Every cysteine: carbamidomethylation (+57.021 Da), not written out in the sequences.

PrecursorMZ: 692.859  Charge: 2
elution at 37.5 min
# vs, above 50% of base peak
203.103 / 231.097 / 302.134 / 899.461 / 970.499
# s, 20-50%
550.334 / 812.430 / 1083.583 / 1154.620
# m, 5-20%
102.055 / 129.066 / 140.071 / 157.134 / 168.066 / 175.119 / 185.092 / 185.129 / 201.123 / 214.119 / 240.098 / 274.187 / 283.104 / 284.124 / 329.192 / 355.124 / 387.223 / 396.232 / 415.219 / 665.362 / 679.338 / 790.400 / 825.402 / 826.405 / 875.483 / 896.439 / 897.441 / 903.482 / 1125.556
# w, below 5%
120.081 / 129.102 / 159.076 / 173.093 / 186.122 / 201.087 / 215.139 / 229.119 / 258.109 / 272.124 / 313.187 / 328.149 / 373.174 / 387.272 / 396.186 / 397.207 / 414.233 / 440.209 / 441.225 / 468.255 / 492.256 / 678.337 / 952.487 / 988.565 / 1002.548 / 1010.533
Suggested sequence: TEALASFDYIVR
Conf.: confident
PTMs: none | Formula: C63H97N15O20 | Calculated monoisotopic mass: 1383.7034 Da | Intensity explained: 75% | Cleavages seen: 10 of 11 | Protein match: Prostaglandin E synthase 2 (PTGES2, Q9H7Z7) | Residues: 255-266 | Protein's organism: Homo sapiens
Fragment annotation:
970.499 y8
231.097 b2
302.134 b3
899.461 y7
203.103 a2
1154.620 y10
550.334 y4
1083.583 y9
812.430 y6
175.119 y1
157.134 int. AL-CO
185.129 int. AL
665.362 y5
415.219 b4
284.124 b3-H2O
387.223 a4
102.055 Imm-E
274.187 y2
201.087 int. EA
397.207 b4-H2O
952.487 y8-H2O
387.272 y3
441.225 y7-H2O²⁺
159.076 int. AS
120.081 Imm-F
173.093 int. EA-CO
Probably mixed in: EQDLAFWYGPR (2+), giving b2 258.109, y3 329.192, y4 492.256, y5 678.337, y6 825.402, y7 896.439

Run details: Species: Homo sapiens. Conditions of this sample: run type: fraction series; strain: Hep3B; material: cells; health: hepatocellular carcinoma; method: Q Exactive, data-dependent LC-MS/MS; fraction: fraction 7. Method used for fragmentation: HCD.